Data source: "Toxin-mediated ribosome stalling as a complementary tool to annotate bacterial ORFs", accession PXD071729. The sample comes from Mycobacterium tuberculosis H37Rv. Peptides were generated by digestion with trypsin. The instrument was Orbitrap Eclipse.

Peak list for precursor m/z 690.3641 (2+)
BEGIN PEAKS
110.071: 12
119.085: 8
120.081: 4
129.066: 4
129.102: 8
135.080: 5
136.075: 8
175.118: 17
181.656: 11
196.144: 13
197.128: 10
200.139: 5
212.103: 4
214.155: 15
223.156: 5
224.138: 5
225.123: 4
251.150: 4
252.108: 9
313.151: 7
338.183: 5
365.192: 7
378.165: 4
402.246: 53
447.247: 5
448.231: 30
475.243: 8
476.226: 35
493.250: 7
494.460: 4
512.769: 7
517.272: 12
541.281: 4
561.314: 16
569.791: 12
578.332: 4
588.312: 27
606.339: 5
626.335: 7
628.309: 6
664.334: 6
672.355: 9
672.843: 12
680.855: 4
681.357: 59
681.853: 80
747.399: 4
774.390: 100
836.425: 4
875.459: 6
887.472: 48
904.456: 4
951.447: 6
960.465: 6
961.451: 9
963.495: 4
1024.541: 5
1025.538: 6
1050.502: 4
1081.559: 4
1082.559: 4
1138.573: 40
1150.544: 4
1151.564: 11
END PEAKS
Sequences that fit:
1) QLGGHIWADGGIR, probability 99%
Calculated monoisotopic mass: 1378.7106 Da; Bonds covered: 10 of 12; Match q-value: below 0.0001; Precursor neutral mass: 1378.714 Da; Order not shown by the fragments: G10-I12
Assigned peaks: 175.118 [y1]; 402.246 [y4]; 517.272 [y5]; 588.312 [y6]; 774.390 [y7]; 887.472 [y8]; 1024.541 [y9]; 512.769 [y9²⁺]; 1081.559 [y10]; 541.281 [y10²⁺]; 1138.573 [y11]; 569.791 [y11²⁺]; 626.335 [y12²⁺]; 493.250 [b5]; 606.339 [b6]; 224.138 [b2-H2O]; 225.123 [b2-NH3]; 338.183 [b4-H2O]; 475.243 [b5-H2O]; 476.226 [b5-NH3]; 960.465 [b9-H2O]; 961.451 [b9-NH3]; 214.155 [a2]; 681.357 [precursor-H2O²⁺]; 681.853 [precursor-NH3²⁺]; 223.156 [int HI-CO]; 251.150 [int HI]; 252.108 [int GGH]; 365.192 [int LGGH]; 110.071 [imm. H]; 1025.538 [y9 M+1]; 1082.559 [y10 M+1]